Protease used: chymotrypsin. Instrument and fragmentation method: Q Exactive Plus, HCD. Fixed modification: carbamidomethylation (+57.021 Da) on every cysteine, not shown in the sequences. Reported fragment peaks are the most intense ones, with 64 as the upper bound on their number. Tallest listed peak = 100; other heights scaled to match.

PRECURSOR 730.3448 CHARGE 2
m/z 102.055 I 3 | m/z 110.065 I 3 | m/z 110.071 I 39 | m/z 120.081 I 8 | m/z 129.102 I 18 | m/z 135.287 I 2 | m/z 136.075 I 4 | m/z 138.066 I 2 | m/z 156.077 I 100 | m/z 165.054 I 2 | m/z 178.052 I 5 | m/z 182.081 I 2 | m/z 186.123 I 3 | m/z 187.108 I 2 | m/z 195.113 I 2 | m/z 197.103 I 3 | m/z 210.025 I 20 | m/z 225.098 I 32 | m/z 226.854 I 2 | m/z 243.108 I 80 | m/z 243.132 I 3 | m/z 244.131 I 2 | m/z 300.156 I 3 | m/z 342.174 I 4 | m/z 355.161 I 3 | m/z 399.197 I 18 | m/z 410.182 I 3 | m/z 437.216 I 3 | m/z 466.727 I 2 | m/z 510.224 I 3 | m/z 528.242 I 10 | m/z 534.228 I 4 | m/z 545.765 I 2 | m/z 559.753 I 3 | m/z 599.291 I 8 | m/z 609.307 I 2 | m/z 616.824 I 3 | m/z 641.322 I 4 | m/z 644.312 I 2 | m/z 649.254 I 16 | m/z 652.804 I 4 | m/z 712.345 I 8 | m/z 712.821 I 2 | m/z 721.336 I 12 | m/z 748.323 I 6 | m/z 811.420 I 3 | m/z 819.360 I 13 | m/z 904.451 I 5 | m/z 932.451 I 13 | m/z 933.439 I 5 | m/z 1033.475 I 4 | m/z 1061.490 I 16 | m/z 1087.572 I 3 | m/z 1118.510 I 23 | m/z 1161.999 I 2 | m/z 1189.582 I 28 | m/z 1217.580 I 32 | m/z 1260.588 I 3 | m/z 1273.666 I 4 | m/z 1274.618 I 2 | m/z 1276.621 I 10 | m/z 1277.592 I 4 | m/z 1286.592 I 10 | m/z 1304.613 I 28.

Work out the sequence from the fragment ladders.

The precursor at m/z 730.3448 with charge 2+ has a neutral mass of 1458.675 Da.

y series | from C-terminus | start H2O + H+ (19.018):
y1 156.077: +137.059 = H
y2 243.108: +87.031 = S
y3 342.174: +99.066 = V
y4 399.197: +57.023 = G
y5 528.242: +129.045 = E
y6 641.322: +113.080 = L/I
y8 811.420: +170.098 = a gap, perhaps A + V, or G + L/I
From the final y ion to the full peptide (MH+): 648.26 = an open gap

Here is the b series, read from the N-terminus and starting from a proton (1.007):
b? 534.228: +533.221 = an open gap
b? 649.254: +115.026 = D
b? 748.323: +99.069 = V
b? 819.360: +71.037 = A
b? 932.451: +113.091 = L/I
b? 1061.490: +129.039 = E
b? 1118.510: +57.020 = G
b? 1217.580: +99.070 = V
b? 1304.613: +87.033 = S
Interval from the last b ion to the full peptide (MH+ less H2O): 137.06 = H

Reading, N- to C-terminus: [gap 533.221]DVALEGVSH (unresolved stretches are given as masses). Any L could be I.

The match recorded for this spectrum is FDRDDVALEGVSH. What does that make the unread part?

FDRD weighs 533.223, for the gap of 533.221.
Whole peptide: calculated 1458.674 Da, measured 1458.675.

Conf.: confident
Fragment annotation:
m/z 156.077: y(1)
m/z 243.108: y(2)
m/z 342.174: y(3)
m/z 399.197: y(4)
m/z 528.242: y(5)
m/z 641.322: y(6)
m/z 811.420: y(8)
m/z 599.291: y(11)^2
m/z 534.228: b(4)
m/z 649.254: b(5)
m/z 748.323: b(6)
m/z 819.360: b(7)
m/z 410.182: b(7)^2
m/z 932.451: b(8)
m/z 466.727: b(8)^2
m/z 1061.490: b(9)
m/z 1118.510: b(10)
m/z 559.753: b(10)^2
m/z 1217.580: b(11)
m/z 1304.613: b(12)
m/z 652.804: b(12)^2
m/z 138.066: y(1)-H2O
m/z 225.098: y(2)-H2O
m/z 510.224: y(5)-H2O
m/z 1286.592: b(12)-H2O
m/z 904.451: a(8)
m/z 1189.582: a(11)
m/z 721.336: prec-H2O^2
m/z 187.108: VS internal
m/z 243.132: LE internal
m/z 300.156: LEG internal
m/z 102.055: immonium E
m/z 110.071: immonium H
m/z 120.081: immonium F